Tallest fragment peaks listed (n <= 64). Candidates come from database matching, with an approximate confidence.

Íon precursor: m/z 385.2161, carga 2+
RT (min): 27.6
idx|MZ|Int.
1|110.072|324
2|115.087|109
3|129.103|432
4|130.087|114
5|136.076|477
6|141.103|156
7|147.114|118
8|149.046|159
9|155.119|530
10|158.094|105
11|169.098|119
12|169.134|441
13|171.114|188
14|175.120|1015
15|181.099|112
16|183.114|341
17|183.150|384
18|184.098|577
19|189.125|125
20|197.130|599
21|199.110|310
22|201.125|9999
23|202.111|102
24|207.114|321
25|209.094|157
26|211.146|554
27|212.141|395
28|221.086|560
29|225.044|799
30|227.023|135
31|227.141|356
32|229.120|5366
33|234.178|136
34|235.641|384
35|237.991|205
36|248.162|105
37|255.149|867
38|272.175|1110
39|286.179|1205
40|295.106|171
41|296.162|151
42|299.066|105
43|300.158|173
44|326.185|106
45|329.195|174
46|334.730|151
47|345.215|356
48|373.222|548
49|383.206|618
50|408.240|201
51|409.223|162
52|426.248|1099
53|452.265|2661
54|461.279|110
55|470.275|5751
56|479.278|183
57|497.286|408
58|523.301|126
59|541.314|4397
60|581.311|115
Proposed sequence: N[Deamidated]LAPTPR (0.98)
Molecular formula: C33H56N10O11; Mass error: +6.0 ppm; Explained intensity: 71%; Bonds covered: 5 of 6; Protein: Interferon regulatory factor 2-binding protein 1 (IRF2BP1, Q8IU81); Location: 373-379; Precursor neutral mass: 768.418 Da; Order not shown by the fragments: N1-L2
Annotation:
internal AP-CO	141.103
y1-NH3	158.094
internal AP	169.098
internal PT-CO	171.114
y1	175.120
internal PT-H2O	181.099
internal PT	199.110
a2	201.125
b2	229.120
y4++	235.641
y2-NH3	255.149
y2	272.175
internal PTP	296.162
b3	300.158
y3	373.222
y4-H2O	452.265
y4	470.275
y5-H2O	523.301
y5	541.314

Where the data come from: Derived from Homo sapiens. The digestion used trypsin. Tandem mass spectra were obtained by HCD.